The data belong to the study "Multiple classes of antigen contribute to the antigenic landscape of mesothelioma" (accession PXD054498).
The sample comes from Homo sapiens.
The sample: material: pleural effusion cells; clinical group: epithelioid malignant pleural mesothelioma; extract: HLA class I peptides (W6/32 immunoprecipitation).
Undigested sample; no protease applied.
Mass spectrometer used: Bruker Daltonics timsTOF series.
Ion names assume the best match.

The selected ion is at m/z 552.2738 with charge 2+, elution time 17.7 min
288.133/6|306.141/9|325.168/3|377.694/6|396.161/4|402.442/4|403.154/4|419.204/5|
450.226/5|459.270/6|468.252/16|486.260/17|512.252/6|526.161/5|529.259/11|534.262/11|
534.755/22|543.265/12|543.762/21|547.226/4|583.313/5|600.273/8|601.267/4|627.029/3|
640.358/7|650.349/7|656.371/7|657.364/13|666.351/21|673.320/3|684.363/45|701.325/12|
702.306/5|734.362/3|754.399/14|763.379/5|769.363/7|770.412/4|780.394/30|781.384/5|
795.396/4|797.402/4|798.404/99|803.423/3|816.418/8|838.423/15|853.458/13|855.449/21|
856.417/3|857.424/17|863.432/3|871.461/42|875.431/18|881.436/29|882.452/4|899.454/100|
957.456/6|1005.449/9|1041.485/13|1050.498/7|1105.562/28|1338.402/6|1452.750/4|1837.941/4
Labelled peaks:
288.13  y2-H2O
306.14  y2
403.15  y3-NH3
450.23  b8 2+
468.25  b4-H2O
486.26  b4
543.27  prec-H2O 2+
543.76  prec-NH3 2+
583.31  b5
600.27  y5-H2O
601.27  y5-NH3
656.37  a6
666.35  b6-H2O
684.36  b6
701.33  y6-H2O
702.31  y6-NH3
770.41  a7
780.39  b7-H2O
781.38  b7-NH3
798.40  b7
857.42  y7-H2O
871.46  a8
875.43  y7
881.44  b8-H2O
882.45  b8-H2O 13C
899.45  b8
957.46  y8-NH3
Best candidate: EVRTPTNTW
Assignment confidence: secure, 99%
Runners-up: none
Molecular formula: C48H74N14O16
Calculated monoisotopic mass: 1102.5407 Da
Matched intensity: 65%
Backbone bonds with an ion: 6 of 8
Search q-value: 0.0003